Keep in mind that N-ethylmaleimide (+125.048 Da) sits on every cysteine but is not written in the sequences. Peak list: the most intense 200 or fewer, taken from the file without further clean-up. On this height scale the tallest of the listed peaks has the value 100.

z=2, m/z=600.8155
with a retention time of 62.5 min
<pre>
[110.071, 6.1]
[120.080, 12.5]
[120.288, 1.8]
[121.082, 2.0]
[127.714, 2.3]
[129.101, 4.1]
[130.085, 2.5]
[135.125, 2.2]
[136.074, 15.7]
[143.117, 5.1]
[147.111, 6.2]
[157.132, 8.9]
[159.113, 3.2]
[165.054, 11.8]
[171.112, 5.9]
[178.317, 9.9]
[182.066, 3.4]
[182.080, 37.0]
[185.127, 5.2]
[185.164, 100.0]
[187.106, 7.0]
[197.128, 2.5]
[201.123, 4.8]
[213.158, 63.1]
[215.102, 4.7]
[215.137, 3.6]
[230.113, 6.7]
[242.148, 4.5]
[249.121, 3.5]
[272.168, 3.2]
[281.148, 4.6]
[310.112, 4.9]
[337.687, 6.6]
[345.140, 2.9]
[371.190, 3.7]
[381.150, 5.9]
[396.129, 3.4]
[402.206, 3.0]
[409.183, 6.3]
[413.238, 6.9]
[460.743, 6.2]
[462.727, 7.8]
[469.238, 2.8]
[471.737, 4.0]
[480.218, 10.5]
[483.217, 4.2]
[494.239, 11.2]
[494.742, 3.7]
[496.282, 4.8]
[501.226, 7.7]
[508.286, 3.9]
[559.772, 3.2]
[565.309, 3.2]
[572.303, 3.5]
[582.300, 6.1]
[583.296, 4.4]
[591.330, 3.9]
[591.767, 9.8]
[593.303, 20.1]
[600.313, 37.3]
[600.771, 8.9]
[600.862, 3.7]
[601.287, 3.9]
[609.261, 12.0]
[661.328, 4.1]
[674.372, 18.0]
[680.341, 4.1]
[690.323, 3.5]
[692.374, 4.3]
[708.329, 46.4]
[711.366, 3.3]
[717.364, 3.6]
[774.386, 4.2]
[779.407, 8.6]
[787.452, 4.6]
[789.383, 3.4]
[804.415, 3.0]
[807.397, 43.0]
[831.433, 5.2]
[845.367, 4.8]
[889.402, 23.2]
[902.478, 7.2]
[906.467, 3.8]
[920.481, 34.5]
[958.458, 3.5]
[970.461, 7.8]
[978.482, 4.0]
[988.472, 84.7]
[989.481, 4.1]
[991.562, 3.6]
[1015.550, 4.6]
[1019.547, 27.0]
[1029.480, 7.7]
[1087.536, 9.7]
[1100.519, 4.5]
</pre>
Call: LVVDGHAIDVY (confidence 0.85) / LVVDGHADIVY (confidence 0.10)
PTMs: none | Formula: C55H85N13O17 | Share of listed intensity explained: 50% | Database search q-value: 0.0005 | Cleavage: one end was not made by the enzyme
Peak identities under the best match: 110.071 imm. H, 136.074 imm. Y, 157.132 internal AI-CO, 182.080 y1, 185.127 internal AI, 185.164 a2, 187.106 internal VD-CO, 213.158 b2, 215.102 internal VD, 281.148 y2, 310.112 internal DGH, 337.687 b7-H2O++, 371.190 internal VVDG, 381.150 internal DGHA, 409.183 internal VDGH, 460.743 b9++, 692.374 b7, 787.452 b8-H2O, 889.402 y8, 902.478 b9-H2O, 920.481 b9, 970.461 y9-H2O, 988.472 y9, 989.481 y9 13C, 1019.547 b10, 1087.536 y10

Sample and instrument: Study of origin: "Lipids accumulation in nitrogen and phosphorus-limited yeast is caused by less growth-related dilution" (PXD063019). Organisms in this study: Yarrowia lipolytica and Rhodotorula toruloides. Protein cleavage by trypsin. The peptide ions were fragmented by HCD.